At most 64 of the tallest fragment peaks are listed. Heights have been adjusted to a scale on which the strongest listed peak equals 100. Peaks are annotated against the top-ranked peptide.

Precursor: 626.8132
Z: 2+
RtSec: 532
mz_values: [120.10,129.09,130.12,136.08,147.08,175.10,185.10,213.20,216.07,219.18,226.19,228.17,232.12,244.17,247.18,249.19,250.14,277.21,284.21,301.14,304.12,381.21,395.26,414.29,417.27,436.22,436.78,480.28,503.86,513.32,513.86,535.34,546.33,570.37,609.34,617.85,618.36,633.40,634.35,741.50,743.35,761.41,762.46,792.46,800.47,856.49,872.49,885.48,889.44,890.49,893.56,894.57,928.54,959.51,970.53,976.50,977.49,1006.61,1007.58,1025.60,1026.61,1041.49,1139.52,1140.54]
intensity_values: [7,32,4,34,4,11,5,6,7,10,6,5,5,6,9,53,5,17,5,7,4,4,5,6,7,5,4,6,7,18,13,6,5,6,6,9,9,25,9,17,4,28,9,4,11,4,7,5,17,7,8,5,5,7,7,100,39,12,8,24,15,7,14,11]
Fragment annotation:
imm Y 136.08
y1 175.10
a2 249.19
b2 277.21
y2 304.12
y6^2+ 381.21
y3 417.27
y4 546.33
y9^2+ 570.37
parent-H2O^2+ 617.85
y5 633.40
y5 M+1 634.35
y6-H2O 743.35
y6 761.41
y6 M+1 762.46
y7-NH3 872.49
y7 889.44
y7 M+1 890.49
y8-NH3 959.51
y8 976.50
y8 M+1 977.49
y9 1139.52
y9 M+1 1140.54
First choice: IYSQQSELER [99%]
Elemental formula: C53H85N15O20 | Calculated monoisotopic mass: 1251.6095 Da | Mass error: +1.8 ppm | Protein match: Chromosome segregation ATPase-like protein (Nmar_1075, A9A4J3) | Location: 168-177 | Residues the ladder does not order: none

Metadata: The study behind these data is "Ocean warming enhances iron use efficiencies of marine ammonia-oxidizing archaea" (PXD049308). The sample is from Nitrosopumilus maritimus SCM1. Sample conditions: strain: SCM1; material: whole cells; medium: trace metal clean medium with 1 mM ammonia. Proteolysis: trypsin. Instrument of acquisition: Orbitrap Fusion. Expect fragment mass errors of up to 0.5 m/z.